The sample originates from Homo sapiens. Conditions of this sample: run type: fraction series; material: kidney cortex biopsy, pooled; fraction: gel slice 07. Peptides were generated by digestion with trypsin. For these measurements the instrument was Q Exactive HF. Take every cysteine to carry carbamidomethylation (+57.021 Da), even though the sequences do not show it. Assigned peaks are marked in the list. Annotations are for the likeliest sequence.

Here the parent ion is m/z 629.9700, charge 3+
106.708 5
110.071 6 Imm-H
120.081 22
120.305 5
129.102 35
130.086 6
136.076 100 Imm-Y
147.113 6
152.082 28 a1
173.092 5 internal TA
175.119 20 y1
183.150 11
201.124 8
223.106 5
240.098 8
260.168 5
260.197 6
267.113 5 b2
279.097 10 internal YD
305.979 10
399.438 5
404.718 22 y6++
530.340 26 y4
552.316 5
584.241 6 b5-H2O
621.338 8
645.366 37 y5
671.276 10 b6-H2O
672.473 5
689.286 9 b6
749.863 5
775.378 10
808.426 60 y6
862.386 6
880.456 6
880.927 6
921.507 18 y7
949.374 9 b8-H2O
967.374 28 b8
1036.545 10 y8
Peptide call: [Acetyl]-HSYTASYDIYDLNKR
Assignment confidence: 0.75
Measured neutral mass: 1886.888 Da